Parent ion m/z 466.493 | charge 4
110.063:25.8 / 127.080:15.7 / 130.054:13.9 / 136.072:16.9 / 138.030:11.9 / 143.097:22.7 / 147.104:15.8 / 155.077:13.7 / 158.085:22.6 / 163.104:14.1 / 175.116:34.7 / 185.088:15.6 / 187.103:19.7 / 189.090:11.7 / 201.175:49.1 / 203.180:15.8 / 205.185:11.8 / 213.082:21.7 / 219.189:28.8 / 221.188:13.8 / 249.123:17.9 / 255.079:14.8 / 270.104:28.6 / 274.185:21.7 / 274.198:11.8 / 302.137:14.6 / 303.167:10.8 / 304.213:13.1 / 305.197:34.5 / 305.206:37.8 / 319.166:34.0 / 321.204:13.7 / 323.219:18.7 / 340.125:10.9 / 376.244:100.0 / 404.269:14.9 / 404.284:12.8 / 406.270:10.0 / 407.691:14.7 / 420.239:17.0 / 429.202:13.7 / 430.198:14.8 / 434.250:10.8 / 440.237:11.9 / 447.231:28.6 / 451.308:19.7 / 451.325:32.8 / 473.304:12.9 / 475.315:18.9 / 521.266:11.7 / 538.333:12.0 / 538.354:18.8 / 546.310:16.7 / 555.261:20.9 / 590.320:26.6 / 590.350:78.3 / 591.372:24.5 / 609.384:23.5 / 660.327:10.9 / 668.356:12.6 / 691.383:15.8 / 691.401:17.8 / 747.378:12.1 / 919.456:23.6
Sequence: (itraq8)-AVDVTGPDGSNVQGSR (prob. 0.90)
Mods: an iTRAQ 8-plex tag on the N-terminus
Formula: C69[13C]7H127N24[15N]O29
Monoisotopic mass: 1861.9437 Da
Explained intensity: 23%
Bond coverage: 7 of 15
From protein: Uncharacterized protein (Ahy_B03g067931, A0A445A8H5)
Protein positions: 64-79
Species: Arachis hypogaea
Measured neutral mass: 1861.943 Da
Order not shown by the fragments: V4-G9, S10-N11, Q13-S15
Assignments:
ion	m/z
y1+	175.116
b1+	376.244
y4-NH3+	430.198
y4+	447.231
b2+	475.315
y5+	546.310
b3+	590.350
y7+	747.378

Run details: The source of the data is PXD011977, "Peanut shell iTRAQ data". Sample species: Arachis hypogaea. enzyme=trypsin. The instrument in this experiment was TripleTOF 5600.